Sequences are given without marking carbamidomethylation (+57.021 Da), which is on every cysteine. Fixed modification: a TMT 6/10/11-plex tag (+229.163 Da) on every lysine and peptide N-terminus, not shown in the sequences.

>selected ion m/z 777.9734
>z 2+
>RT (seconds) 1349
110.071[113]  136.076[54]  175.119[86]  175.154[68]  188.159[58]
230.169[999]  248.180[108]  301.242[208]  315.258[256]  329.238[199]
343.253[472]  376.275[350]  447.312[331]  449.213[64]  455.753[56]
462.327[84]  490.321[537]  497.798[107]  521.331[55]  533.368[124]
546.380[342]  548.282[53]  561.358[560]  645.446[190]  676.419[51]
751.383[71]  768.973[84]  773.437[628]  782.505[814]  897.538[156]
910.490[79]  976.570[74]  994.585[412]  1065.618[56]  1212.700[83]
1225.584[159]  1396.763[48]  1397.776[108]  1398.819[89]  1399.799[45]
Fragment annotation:
y1 +K: 376.275
y2 +A: 447.312
y3 +V: 546.380
y4 +V: 645.446
y5 +H: 782.505
y6 +N[Deamidated]: 897.538
y7 +P: 994.585
y7(2+): 497.798
y8 +A: 1065.618
y9 +F: 1212.700
b1 +I: 343.253
b2 +F: 490.321
b3 +A: 561.358
b5 +PN[Deamidated]: 773.437
b6 +H: 910.490
b6(2+): 455.753
a1: 315.258
a2: 462.327
a3: 533.368
precursor-18(2+): 768.973
int. PN[Deamidated]HV: 449.213
int. PN[Deamidated]HVV: 548.282
Imm-H: 110.071
tag ion: 230.169
Leading candidate: IFAPN[Deamidated]HVVAK (prob. 99%)
PTMs: deamidation on N5; Monoisotopic mass: 1553.9335 Da; Bonds covered: 9 of 9; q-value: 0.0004; Protein match: 60S ribosomal protein L18a (RPL18A, F1NPD3); Protein's organism: Gallus gallus; Neutral mass: 1553.932 Da

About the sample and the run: Sample from Gallus gallus. Protease: trypsin. Spectra were recorded on Q Exactive Plus using HCD fragmentation.